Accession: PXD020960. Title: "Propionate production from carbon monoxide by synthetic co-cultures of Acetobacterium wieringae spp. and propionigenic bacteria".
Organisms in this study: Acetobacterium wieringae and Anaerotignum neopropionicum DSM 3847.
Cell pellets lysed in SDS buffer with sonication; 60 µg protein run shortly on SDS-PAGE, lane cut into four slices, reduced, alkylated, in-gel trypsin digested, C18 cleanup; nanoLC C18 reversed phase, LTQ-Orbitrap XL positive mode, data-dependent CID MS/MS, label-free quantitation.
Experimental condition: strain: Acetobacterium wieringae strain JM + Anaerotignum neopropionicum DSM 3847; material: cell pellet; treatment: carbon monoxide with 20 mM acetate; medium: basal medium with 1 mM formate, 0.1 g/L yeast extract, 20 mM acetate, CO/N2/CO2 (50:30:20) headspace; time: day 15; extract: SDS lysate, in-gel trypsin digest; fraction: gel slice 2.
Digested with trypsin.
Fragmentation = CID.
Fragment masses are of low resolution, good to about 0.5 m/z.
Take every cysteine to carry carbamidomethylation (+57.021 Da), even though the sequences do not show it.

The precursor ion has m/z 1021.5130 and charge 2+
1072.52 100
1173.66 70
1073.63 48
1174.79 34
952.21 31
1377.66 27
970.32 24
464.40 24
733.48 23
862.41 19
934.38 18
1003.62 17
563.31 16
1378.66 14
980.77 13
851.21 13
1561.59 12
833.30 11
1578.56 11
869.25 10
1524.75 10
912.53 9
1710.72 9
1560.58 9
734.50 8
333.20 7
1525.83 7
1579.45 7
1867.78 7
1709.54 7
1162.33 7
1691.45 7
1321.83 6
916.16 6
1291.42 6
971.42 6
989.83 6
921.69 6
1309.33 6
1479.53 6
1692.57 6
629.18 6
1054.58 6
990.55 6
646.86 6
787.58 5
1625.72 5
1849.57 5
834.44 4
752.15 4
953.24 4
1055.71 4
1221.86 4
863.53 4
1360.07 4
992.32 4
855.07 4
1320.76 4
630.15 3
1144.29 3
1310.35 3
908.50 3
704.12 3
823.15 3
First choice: SIDTTM[+15.9949]GFTPLEGLVMGTR
Posterior probability: 90%
PTMs: oxidation on M6; Molecular formula: C87H144N22O30S2; Theoretical neutral mass: 2040.9860 Da; Precursor mass error: +12.4 ppm; Explained intensity: 74%; Bond coverage: 13 of 18; Protein match: Acetate kinase (ackA, A0A136WBA6); Residues: 223-241; Neutral mass: 2041.011 Da
Marked peaks:
| m/z | ion |
|---|---|
| 333.20 | y3+ |
| 464.40 | y4+ |
| 563.31 | y5+ |
| 704.12 | b7-H2O+ |
| 733.48 | y7+ |
| 734.50 | y7+ isotope |
| 851.21 | b8-H2O+ |
| 862.41 | y8+ |
| 863.53 | y8+ isotope |
| 869.25 | b8+ |
| 912.53 | y17-H2O++ |
| 921.69 | y17++ |
| 952.21 | b9-H2O+ |
| 953.24 | b9-H2O+ isotope |
| 970.32 | b9+ |
| 971.42 | b9+ isotope |
| 1054.58 | y10-H2O+ |
| 1055.71 | y10-H2O+ isotope |
| 1072.52 | y10+ |
| 1073.63 | y10+ isotope |
| 1173.66 | y11+ |
| 1174.79 | y11+ isotope |
| 1291.42 | b12-H2O+ |
| 1320.76 | y12+ |
| 1377.66 | y13+ |
| 1378.66 | y13+ isotope |
| 1479.53 | b14+ |
| 1524.75 | y14+ |
| 1525.83 | y14+ isotope |
| 1560.58 | b15-H2O+ |
| 1578.56 | b15+ |
| 1579.45 | b15+ isotope |
| 1625.72 | y15+ |
| 1867.78 | b18+ |